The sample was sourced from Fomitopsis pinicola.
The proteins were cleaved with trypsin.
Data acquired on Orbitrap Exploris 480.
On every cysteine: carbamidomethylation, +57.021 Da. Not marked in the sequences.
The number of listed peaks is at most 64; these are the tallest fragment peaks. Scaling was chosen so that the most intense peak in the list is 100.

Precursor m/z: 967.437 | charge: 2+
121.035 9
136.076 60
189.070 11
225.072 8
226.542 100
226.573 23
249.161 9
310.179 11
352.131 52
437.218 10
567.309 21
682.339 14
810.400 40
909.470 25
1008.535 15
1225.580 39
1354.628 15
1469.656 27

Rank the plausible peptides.
MGYLDEGCVVGADGSLYK (99%)

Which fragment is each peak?
136.076 is Y immonium, 352.131 is b3, 810.400 is y8, 1225.580 is y12, 1469.656 is y14, 909.470 is y9, 567.309 is y5, 1354.628 is y13, 1008.535 is y10, 682.339 is y6, 310.179 is y2, 189.070 is b2

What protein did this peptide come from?
Phosphotransferase (FOMPIDRAFT_1023050, S8EAM8, Fomitopsis schrenkii), residues 423 to 440.

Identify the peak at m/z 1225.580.
The identity of the m/z 1225.580 peak is y12: the last 12 residues (GCVVGADGSLYK), charge 1+.

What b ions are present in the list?
b2 and b3.

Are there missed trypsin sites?
Zero missed sites.